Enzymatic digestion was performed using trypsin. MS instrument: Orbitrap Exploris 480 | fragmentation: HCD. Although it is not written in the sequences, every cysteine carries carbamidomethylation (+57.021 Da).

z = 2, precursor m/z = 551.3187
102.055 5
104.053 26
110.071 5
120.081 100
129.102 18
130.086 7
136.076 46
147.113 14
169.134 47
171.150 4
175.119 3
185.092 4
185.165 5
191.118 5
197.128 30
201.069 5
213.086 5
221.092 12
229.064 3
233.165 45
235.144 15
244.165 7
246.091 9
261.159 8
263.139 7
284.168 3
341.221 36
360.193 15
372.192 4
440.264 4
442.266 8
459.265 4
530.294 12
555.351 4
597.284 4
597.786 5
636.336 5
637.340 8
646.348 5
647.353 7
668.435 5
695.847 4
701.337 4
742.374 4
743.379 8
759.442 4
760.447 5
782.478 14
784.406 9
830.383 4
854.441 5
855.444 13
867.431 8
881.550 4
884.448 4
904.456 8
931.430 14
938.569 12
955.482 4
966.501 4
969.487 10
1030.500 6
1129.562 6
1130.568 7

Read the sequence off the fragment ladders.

From precursor m/z 551.3187 and charge 2+, the neutral mass comes to 1100.623 Da.

y ladder (C-terminus first), start = water + proton (19.018):
y1 147.113: +128.095 = K
y2 244.165: +97.052 = P
y3 341.221: +97.056 = P
y4 442.266: +101.045 = T
y5 555.351: +113.085 = L/I
y6 668.435: +113.084 = L/I
y7 782.478: +114.043 = N
y8 881.550: +99.072 = V
y9 938.569: +57.019 = G
From the final y ion to the full peptide (MH+): 163.06 = Y

Match: YGVNLLTPPK, calculated mass 1100.623 Da. Telling L from I takes more than these masses.

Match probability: 99%
Peak labels: y1-H2O (129.102), y1-NH3 (130.086), Imm-Y (136.076), y1 (147.113), b2 (221.092), y2 (244.165), y3 (341.221), y4 (442.266), y5 (555.351), y6 (668.435), y7 (782.478), y8 (881.550), y9 (938.569)
Probable co-eluting peptide: FIPVYVTENM(ox)VGHK [z=3] - b2 (261.159), y4 (440.264), y6 (701.337), y7 (830.383), y8 (931.430), y9 (1030.500)